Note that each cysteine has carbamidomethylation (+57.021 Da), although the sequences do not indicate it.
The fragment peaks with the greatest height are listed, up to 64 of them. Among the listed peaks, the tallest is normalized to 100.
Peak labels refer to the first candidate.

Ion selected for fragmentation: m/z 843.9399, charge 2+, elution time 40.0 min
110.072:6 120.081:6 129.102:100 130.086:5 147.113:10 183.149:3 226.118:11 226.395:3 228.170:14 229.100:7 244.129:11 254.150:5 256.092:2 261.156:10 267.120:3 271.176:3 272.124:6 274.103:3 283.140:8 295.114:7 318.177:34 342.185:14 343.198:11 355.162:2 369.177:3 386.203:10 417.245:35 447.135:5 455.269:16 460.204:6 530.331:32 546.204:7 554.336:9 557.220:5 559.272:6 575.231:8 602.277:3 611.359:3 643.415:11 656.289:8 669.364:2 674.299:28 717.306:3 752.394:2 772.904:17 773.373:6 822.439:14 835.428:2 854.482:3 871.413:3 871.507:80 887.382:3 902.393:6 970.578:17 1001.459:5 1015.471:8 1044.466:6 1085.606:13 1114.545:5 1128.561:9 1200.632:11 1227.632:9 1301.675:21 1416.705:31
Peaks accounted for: y1 = 147.113 | y2 = 261.156 | y3 = 318.177 | y4 = 417.245 | y5 = 530.331 | y6 = 643.415 | y8 = 871.507 | y9 = 970.578 | y10 = 1085.606 | y11 = 1200.632 | y12 = 1301.675 | y13 = 1416.705 | y14++ = 772.904 | b2 = 271.176 | b3 = 386.203 | b5 = 602.277 | b6 = 717.306 | b9 = 1044.466 | y1-H2O = 129.102 | y1-NH3 = 130.086 | y2-NH3 = 244.129 | y8-NH3 = 854.482 | b2-NH3 = 254.150 | b3-NH3 = 369.177 | precursor-NH3++ = 835.428 | internal PM = 229.100 | internal PMI = 342.185 | internal DTDD = 447.135 | internal PMIL = 455.269 | internal KDTD = 460.204 | internal PMILV = 554.336 | internal PMILVG = 611.359
Peptide: (+43.01)-VKDTDDVPMILVGNK, probability 90%
PTMs: carbamylation on the N-terminus | Calculated monoisotopic mass: 1685.8658 Da | Mass error: -0.3 ppm | Intensity explained: 71% | Backbone bonds with an ion: 13 of 14 | From protein: Ras-related protein Rap-1b (Rap1b, Q99JI6) | Position in protein: 103-117 | Species: Mus musculus | Observed mass: 1685.865 Da | Residues whose order the peaks leave open: P8-M9

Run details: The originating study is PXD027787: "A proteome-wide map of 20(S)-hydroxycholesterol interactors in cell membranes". The biological material was derived from Mus musculus. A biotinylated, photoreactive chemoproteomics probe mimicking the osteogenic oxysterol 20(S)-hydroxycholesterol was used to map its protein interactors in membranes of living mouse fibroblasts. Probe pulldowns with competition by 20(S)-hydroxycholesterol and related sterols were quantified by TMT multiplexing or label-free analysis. Cleavage enzyme: trypsin. Fragmentation by HCD.